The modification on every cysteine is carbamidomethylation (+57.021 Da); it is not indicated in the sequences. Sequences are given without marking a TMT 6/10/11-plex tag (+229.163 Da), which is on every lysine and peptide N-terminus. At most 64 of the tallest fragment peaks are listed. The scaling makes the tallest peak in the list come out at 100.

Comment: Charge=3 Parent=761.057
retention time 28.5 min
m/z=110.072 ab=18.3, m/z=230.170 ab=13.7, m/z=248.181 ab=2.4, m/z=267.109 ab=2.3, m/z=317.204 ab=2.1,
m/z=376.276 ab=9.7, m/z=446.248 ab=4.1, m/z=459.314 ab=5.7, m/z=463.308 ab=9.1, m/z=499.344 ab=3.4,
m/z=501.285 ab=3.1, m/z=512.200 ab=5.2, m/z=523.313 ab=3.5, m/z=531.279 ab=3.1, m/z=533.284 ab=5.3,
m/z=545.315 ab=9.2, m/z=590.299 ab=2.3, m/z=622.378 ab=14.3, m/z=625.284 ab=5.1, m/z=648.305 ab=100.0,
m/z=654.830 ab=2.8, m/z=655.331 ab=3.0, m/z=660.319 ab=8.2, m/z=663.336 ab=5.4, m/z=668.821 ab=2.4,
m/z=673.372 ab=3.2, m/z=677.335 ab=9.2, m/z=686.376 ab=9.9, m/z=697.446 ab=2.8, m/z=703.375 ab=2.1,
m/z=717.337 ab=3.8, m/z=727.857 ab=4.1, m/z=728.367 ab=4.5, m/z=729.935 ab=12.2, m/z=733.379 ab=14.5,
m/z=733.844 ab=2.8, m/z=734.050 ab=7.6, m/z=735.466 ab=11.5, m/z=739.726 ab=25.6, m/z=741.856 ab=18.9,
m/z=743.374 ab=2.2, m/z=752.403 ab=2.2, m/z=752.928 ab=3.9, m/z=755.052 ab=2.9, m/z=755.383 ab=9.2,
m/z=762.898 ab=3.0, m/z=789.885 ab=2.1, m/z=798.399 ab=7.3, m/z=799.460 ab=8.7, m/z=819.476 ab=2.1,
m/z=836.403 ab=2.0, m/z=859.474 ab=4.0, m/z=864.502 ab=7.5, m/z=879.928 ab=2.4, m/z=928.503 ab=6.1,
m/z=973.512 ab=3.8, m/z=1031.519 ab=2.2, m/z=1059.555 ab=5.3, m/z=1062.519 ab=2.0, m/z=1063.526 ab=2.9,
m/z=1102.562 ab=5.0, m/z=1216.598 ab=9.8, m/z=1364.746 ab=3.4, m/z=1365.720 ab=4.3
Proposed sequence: SLDGASVNENHEIYM(+15.99)K [confident, 99%]
PTMs: oxidation on M15 | Calculated mass: 2280.1462 Da | Share of listed intensity explained: 50% | Organism: Rattus norvegicus | Order not fixed by the main ion series: L2-D3, G4-A5, S6-V7
What each peak is: p-CH4SO+++ (739.73) | b12++ (741.86) | imm. H (110.07) | y3-CH4SO (622.38) | cleaved tag (230.17) | y4-CH4SO (735.47) | y3 (686.38) | b10 (1216.60) | y1 (376.28) | b11++ (677.34) | b3 (545.32) | p-NH3+++ (755.38) | y4 (799.46) | y5-CH4SO (864.50) | b13++ (798.40) | y5 (928.50) | y2-CH4SO (459.31) | y6++ (533.28) | b9 (1102.56) | b7 (859.47) | b8 (973.51) | y2 (523.31) | b5 (673.37) | y6-CH4SO++ (501.29) | y8++ iso1 (655.33) | p-H2O+++ (755.05) | y8++ (654.83) | b14++ (879.93) | b11-NH3++ (668.82) | b13-NH3++ (789.89) | b1 (317.20)

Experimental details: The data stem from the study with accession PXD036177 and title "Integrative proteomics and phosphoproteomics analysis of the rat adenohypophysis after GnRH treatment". The sample material stems from Rattus norvegicus. Sample conditions: material: adenohypophysis; multiplexed conditions: negative control and GnRH (gonadorelin) treated. The proteins underwent trypsin digestion. Instrument: Q Exactive HF (fragmentation by HCD).